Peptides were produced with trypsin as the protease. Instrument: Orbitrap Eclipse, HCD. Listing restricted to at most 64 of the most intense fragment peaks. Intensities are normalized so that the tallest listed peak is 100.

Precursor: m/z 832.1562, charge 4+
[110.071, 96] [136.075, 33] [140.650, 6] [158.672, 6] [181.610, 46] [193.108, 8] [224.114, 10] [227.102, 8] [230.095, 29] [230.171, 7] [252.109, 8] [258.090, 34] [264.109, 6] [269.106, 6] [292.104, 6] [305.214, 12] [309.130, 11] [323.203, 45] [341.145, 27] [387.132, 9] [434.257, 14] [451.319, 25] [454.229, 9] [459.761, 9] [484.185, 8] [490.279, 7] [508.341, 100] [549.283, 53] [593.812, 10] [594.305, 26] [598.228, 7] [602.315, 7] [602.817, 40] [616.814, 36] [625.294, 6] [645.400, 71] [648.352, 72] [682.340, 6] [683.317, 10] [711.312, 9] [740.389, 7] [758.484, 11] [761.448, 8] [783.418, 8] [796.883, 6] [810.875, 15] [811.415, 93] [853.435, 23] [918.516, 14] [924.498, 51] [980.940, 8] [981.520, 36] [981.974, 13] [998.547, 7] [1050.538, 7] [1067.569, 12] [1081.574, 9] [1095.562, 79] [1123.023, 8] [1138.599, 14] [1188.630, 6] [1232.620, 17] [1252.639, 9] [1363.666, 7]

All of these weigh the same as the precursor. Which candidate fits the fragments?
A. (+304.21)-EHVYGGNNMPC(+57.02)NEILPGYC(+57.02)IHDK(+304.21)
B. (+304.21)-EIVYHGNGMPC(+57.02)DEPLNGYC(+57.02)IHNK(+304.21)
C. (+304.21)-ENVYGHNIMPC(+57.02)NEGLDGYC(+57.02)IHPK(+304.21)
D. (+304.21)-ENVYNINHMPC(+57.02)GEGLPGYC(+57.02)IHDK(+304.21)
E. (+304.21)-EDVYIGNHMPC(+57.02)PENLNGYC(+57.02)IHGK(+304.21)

Option E. Count of matched b and y ions: 2 for A, 3 for B, 2 for C, 2 for D and 27 for E.

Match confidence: very high
Annotated peaks:
- y1 +K(+304.21), 451.319
- y2 +G, 508.341
- y3 +H, 645.400
- y3++, 323.203
- y4 +I, 758.484
- y5 +C(+57.02), 918.516
- y5++, 459.761
- y6 +Y, 1081.574
- y7 +G, 1138.599
- y8 +N, 1252.639
- y10++ +NL, 740.389
- y12++ +PE, 853.435
- y14++ +PC(+57.02), 981.974
- b1 +(+304.21)-E, 434.257
- b2 +D, 549.283
- b3 +V, 648.352
- b4 +Y, 811.415
- b5 +I, 924.498
- b6 +G, 981.520
- b7 +N, 1095.562
- b8 +H, 1232.620
- b8++, 616.814
- b9 +M, 1363.666
- b9++, 682.340
- b11++ +PC(+57.02), 810.875
- b14++ +PEN, 980.940
- b17++ +LNG, 1123.023
- a4, 783.418
- a7, 1067.569
- int. NH-CO, 224.114
- int. PE, 227.102
- int. PC(+57.02)-CO, 230.095
- int. NH, 252.109
- int. PC(+57.02), 258.090
- int. HM, 269.106
- int. GNH, 309.130
- int. PEN, 341.145
- int. C(+57.02)PE, 387.132
- int. PENL, 454.229
- int. PC(+57.02)PE, 484.185
- int. PC(+57.02)PEN, 598.228
- int. PENLNG, 625.294
- int. PC(+57.02)PENL, 711.312
- H immonium, 110.071
- Y immonium, 136.075
- whole tag, 305.214